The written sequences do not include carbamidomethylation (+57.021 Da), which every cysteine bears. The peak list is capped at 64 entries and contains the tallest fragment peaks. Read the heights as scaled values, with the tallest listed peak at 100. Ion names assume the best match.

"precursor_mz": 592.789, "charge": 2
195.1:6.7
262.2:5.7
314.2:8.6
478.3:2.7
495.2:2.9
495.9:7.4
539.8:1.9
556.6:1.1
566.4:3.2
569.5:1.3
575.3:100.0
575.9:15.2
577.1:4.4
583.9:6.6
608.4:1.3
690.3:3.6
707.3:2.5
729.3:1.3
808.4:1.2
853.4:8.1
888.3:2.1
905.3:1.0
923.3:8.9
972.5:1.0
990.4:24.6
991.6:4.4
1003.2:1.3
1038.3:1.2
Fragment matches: 262.2 y2, 478.3 y4, 690.3 y6, 853.4 y7, 990.4 y8, 495.9 y8(2+), 195.1 b2, 495.2 b4, 707.3 b6, 808.4 b7, 923.3 b8, 972.5 y8-H2O, 314.2 b3-H2O, 583.9 precursor-H2O(2+), 991.6 y8+i
Sequences that fit: {"GHHYIVTDDK": "firm"}
Mods: none
Formula: C52H77N15O17
Calculated monoisotopic mass: 1183.5622 Da
Intensity explained: 41%
Bond coverage: 6 of 9
Precursor neutral mass: 1183.563 Da
Order not fixed by the main ion series: G1-H2, I5-V6, D9-K10

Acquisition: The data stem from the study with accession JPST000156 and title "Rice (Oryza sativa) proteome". The analysed material came from Oryza sativa. Sample conditions: material: undifferentiated cultured cells; extract: tryptic digest; fraction: IEF fraction 4. Peptides were produced with trypsin as the protease. The mass spectrometer was LTQ Orbitrap. Fragment masses are of low resolution, good to about 0.5 m/z.